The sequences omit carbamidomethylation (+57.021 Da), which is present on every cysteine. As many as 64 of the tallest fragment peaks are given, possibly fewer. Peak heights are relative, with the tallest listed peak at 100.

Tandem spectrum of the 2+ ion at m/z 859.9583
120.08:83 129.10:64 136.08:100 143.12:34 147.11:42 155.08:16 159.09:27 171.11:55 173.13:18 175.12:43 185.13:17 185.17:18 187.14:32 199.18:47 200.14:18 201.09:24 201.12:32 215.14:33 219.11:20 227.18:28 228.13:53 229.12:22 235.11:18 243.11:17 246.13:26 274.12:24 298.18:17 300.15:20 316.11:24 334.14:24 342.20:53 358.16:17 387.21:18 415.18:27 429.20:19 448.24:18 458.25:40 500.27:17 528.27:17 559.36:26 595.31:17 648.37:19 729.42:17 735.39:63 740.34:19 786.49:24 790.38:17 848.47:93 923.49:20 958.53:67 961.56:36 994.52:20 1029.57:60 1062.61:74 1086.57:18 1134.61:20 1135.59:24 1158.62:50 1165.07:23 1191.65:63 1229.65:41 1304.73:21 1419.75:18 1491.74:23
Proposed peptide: VAEDLETIISTVDSVK (99%)
Modifications: none | Chemical formula: C74H127N17O29 | Theoretical neutral mass: 1717.8986 Da | Mass error: +2.0 ppm | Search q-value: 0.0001 | Neutral mass: 1717.902 Da
Assigned peaks: {"y(1)-H2O": 129.10, "a(2)": 143.12, "y(1)": 147.11, "b(2)": 171.11, "b(3)": 300.15, "int. AED": 316.11, "int. EDL": 358.16, "int. AEDL": 429.20, "y(4)": 448.24, "a(5)": 500.27, "b(5)": 528.27, "y(7)": 735.39, "b(7)-H2O": 740.34, "y(8)": 848.47, "y(9)": 961.56, "y(10)": 1062.61, "y(11)": 1191.65, "y(12)": 1304.73, "y(13)": 1419.75}

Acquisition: The proteins underwent trypsin digestion.